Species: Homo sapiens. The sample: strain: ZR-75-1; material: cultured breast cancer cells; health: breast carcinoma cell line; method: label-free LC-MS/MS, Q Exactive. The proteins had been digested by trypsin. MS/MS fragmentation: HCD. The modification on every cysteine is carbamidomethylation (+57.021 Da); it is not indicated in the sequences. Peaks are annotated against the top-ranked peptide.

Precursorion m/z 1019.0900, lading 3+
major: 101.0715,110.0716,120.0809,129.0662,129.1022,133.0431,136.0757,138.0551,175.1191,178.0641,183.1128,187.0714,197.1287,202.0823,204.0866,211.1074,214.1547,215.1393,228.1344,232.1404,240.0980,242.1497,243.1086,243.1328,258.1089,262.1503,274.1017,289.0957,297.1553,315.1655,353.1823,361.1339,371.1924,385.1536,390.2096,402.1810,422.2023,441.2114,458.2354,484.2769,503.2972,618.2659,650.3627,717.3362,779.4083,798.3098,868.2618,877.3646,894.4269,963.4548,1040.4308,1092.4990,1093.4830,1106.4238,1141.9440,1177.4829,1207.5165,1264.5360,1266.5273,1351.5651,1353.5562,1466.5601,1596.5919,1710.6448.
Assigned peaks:
immonium Q	101.0715
immonium H	110.0716
internal-AG	129.0662
immonium C(cam)	133.0431
immonium Y	136.0757
y1	175.1191
internal-EG	187.0714
internal-QL-CO	214.1547
a2	215.1393
y2	232.1404
internal-EQ-H2O	240.0980
internal-QL	242.1497
internal-GGQ	243.1086
b2	243.1328
internal-EQ	258.1089
internal-CQ	289.0957
b3-H2O	353.1823
b3	371.1924
internal-QLC	402.1810
y4-NH3	441.2114
y4	458.2354
b4	484.2769
y5	618.2659
y6	717.3362
y13++	798.3098
y7	877.3646
y8	1040.4308
y19++	1106.4238
y20++	1141.9440
y9	1177.4829
y10	1264.5360
y11	1351.5651
y12	1466.5601
y14	1710.6448
Proposed peptide: LEQLCQAGGQCVDEDSSHYCVCPEGR isolated at M+1, probability 0.90
Mods: only the fixed ones
Molecular formula: C121H188N38O47S4
Backbone bonds with an ion: 18 of 25
Protein match: Neurogenic locus notch homolog protein 3 (NOTCH3, Q9UM47)
Protein's organism: Homo sapiens